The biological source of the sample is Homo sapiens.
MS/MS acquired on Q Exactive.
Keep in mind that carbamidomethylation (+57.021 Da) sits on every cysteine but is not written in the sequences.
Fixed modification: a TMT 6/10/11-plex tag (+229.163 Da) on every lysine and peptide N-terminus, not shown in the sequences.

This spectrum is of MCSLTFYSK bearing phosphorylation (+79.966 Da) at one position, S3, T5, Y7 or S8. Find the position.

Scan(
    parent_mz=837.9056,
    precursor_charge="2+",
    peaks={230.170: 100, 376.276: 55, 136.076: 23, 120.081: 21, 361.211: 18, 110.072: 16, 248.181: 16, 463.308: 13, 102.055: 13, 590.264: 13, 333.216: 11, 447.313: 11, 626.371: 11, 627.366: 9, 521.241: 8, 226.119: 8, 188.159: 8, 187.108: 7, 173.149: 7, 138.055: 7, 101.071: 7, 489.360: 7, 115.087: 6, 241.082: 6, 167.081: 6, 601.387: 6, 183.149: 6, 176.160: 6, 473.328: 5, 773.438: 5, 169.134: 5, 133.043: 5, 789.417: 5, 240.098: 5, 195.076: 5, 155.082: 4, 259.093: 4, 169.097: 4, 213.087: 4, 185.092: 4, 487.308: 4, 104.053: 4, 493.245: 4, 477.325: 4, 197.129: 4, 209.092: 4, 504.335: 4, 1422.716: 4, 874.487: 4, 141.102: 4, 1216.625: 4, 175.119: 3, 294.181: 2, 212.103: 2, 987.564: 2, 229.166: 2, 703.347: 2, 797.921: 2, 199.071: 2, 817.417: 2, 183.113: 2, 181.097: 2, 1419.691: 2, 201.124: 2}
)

Putting the modification on S3 matches y5+ at 874.487 and y6+ at 987.564; putting it on T5 does not. A fit to y3+ at 626.371, y4+ at 773.438 and y5+ at 874.487 is obtained with S3 and not with Y7. Placement on S3 fits y2+ at 463.308, y3+ at 626.371 and y4+ at 773.438; placement on S8 does not. Answer: S3 (MCS[+79.9663]LTFYSK).

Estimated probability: 99%
Annotation: 376.276 [y1+], 463.308 [y2+], 626.371 [y3+], 773.438 [y4+], 874.487 [y5+], 987.564 [y6+], 361.211 [b1+], 521.241 [b2+], 1216.625 [y8-H3PO4+], 590.264 [b3-H3PO4+], 703.347 [b4-H3PO4+], 333.216 [a1+], 493.245 [a2+], 104.053 [immonium M], 120.081 [immonium F], 133.043 [immonium C(cam)], 136.076 [immonium Y], 230.170 [intact tag], 627.366 [y3+ iso1]